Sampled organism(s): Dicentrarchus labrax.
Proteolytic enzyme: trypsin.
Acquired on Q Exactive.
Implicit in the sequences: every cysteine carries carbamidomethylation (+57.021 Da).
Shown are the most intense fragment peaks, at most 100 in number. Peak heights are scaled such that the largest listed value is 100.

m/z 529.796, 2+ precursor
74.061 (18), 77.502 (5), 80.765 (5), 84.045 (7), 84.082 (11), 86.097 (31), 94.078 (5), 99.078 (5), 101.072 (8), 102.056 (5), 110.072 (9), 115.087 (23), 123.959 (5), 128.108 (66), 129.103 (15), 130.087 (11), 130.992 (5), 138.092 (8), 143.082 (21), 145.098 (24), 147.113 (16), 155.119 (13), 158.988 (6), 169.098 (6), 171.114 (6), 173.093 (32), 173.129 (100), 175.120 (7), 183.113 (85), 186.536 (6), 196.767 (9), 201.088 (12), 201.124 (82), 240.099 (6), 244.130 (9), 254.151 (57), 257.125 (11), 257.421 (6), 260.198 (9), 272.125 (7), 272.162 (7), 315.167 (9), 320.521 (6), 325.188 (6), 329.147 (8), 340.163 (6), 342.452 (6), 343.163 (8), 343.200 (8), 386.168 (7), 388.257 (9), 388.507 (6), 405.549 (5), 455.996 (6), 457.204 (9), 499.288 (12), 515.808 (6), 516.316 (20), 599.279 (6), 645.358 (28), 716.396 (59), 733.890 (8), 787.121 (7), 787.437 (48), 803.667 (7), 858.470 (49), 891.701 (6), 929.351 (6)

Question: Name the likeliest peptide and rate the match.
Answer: VTAAAEQQLK, probability 0.99

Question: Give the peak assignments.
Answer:
  173.129 a2
  183.113 b2-18
  201.124 b2
  716.396 y6
  254.151 b3-18
  858.470 y8
  787.437 y7
  173.093 TA internal
  86.097 immonium L/I
  645.358 y5
  145.098 TA-28 internal
  115.087 AA-28 internal
  143.082 AA internal
  516.316 y4
  74.061 immonium T
  147.113 y1
  129.103 y1-18
  499.288 y4-17
  201.088 AE internal
  257.125 QQ internal
  84.082 immonium K-17
  130.087 y1-17
  457.204 AEQQ internal
  388.257 y3
  260.198 y2
  315.167 TAAA internal
  244.130 TAA internal
  329.147 AEQ internal
  343.200 b4
  101.072 immonium Q
  343.163 AAAE internal
  272.162 b3
  386.168 EQQ internal
  272.125 AAE internal
  84.045 immonium E-18
  325.188 b4-18
  102.056 immonium E

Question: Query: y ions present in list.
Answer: y1, y2, y3, y4, y5, y6, y7 and y8.